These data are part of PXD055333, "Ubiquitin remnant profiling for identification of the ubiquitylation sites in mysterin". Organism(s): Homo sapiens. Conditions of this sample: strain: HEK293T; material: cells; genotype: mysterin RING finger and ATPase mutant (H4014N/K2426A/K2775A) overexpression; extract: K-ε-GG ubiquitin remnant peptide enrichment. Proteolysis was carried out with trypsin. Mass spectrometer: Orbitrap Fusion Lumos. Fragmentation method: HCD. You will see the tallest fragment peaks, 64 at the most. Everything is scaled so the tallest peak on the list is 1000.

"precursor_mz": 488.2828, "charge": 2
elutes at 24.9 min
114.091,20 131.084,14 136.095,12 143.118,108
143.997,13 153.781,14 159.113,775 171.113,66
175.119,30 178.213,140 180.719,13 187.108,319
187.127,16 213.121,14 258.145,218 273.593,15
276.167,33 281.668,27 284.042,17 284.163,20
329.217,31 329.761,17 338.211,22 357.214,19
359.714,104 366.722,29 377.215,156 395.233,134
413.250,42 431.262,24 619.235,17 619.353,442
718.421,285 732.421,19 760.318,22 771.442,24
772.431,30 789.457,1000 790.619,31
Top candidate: SVAVK[GG]TTR [high, 99%]
Precursor error: +0.2 ppm | Source protein: Ubiquitin carboxyl-terminal hydrolase 5 (USP5, P45974) | Precursor neutral mass: 974.551 Da | Order not shown by the fragments: S1-V2
Assigned peaks:
| m/z | ion |
|---|---|
| 143.118 | internal-VA-CO |
| 159.113 | a2 |
| 171.113 | internal-VA |
| 175.119 | y1 |
| 187.108 | b2 |
| 258.145 | b3 |
| 276.167 | y2 |
| 329.217 | a4 |
| 357.214 | b4 |
| 359.714 | y5++ |
| 377.215 | y3 |
| 395.233 | y6++ |
| 413.250 | internal-AVK[GG] |
| 619.353 | y4 |
| 718.421 | y5 |
| 771.442 | y6-H2O |
| 772.431 | y6-NH3 |
| 789.457 | y6 |